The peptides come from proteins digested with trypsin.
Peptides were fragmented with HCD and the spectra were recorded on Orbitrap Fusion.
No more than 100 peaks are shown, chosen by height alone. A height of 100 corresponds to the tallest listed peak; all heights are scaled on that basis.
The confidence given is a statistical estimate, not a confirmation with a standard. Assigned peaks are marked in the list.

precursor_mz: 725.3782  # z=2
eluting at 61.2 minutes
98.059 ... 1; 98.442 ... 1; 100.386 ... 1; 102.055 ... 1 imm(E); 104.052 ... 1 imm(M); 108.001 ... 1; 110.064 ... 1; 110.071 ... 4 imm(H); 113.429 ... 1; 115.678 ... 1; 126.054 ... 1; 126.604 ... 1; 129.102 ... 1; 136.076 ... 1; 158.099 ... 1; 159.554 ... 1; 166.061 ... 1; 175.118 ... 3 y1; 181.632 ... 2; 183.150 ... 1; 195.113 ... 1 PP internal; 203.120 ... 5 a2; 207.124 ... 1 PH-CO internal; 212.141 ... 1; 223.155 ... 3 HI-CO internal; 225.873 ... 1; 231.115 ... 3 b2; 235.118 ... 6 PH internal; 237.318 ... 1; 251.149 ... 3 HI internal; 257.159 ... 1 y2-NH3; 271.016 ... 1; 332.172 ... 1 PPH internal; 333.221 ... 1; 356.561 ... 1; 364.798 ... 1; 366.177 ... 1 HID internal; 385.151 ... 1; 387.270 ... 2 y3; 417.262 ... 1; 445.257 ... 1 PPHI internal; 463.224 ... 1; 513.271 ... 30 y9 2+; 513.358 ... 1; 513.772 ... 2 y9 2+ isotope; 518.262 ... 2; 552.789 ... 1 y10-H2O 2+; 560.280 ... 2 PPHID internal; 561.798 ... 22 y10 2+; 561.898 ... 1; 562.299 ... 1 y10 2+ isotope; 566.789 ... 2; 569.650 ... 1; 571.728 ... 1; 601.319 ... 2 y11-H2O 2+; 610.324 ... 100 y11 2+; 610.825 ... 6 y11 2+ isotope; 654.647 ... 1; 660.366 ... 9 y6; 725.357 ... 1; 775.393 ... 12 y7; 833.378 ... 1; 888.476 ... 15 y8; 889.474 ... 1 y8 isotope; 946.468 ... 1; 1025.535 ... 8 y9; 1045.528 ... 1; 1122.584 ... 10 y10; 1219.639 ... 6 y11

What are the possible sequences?
MVPPHIDGSEIVR [secure]